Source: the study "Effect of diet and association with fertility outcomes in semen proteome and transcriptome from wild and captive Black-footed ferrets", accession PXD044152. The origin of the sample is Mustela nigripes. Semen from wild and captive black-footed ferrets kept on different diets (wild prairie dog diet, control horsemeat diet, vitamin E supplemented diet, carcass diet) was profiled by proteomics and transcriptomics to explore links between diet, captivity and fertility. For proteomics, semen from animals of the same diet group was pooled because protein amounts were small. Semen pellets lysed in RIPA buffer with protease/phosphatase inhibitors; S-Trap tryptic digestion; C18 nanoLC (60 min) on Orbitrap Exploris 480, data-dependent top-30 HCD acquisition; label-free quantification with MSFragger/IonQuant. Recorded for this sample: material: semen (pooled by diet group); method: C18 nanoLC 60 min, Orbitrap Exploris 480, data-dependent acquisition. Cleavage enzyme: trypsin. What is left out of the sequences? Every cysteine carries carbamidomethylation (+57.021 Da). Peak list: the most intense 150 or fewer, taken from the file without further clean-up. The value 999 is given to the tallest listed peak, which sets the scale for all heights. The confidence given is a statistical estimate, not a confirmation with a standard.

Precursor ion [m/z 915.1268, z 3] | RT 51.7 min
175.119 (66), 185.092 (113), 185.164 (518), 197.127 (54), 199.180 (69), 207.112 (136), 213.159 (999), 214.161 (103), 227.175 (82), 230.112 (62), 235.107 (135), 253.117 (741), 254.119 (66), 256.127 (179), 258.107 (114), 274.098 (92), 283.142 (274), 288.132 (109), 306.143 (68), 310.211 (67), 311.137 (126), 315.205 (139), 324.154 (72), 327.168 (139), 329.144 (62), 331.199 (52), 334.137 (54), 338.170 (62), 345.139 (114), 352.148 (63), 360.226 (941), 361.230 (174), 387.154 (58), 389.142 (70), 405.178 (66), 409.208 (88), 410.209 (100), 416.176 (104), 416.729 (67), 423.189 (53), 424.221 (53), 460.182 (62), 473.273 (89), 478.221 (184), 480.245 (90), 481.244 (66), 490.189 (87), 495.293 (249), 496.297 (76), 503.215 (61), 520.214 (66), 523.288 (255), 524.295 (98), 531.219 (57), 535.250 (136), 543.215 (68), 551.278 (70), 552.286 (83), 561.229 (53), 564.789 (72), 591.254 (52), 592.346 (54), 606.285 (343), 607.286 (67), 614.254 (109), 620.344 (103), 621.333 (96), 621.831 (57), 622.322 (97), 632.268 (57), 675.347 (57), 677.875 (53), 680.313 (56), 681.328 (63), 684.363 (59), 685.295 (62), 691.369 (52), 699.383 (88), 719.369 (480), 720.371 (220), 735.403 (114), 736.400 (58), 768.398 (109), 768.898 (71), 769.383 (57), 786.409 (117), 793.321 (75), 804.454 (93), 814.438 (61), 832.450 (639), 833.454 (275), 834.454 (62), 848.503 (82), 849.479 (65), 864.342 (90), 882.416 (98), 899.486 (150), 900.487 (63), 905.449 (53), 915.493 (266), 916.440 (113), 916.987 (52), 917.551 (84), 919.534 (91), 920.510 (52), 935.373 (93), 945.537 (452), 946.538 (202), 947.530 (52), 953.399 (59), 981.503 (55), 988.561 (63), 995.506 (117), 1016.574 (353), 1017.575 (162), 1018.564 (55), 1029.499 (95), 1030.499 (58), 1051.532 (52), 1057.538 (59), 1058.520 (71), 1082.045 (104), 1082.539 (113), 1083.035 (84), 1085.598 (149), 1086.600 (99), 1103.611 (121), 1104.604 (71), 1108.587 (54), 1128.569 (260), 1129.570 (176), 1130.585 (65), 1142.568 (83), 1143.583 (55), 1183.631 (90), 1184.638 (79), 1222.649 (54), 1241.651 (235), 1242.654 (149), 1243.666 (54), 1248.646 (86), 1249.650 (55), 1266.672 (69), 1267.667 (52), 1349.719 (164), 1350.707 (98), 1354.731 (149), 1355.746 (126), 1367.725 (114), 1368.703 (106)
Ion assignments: 253.117 is y2 +SF, 324.154 is y3 +A, 213.159 is b2 +VI, 360.226 is b3 +F, 523.288 is b4 +Y, 620.344 is b5 +P, 814.438 is b7 +PP, 1057.538 is b10 +GEG, 1128.569 is b11 +A, 1241.651 is b12 +L, 1354.731 is b13 +L, 235.107 is y2-H2O, 306.143 is y3-H2O, 699.383 is b6-H2O, 185.164 is a2, 495.293 is a4, 592.346 is a5, 230.112 is int. AAS, 258.107 is int. EGA, 329.144 is int. DAAA, 334.137 is int. SYT-H2O, 345.139 is int. SDAA, 352.148 is int. SYT, 389.142 is int. WSD, 424.221 is int. IFY, 460.182 is int. WSDA, 490.189 is int. TWSD, 535.250 is int. PPPGEG, 214.161 is b2 isotope, 254.119 is y2 isotope, 361.230 is b3 isotope, 496.297 is a4 isotope, 524.295 is b4 isotope, 1129.570 is b11 isotope, 1242.654 is b12 isotope, 1243.666 is b12 2nd isotope
Best hit: VIFYPPPGEGALLLASYTWSDAAASF
Conf.: high, 90%
Formula: C132H187N27O37
Monoisotopic mass: 2742.3581 Da
Error: +0.2 ppm
Bonds covered: 11 of 25
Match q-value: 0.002
Termini: one end was not made by the enzyme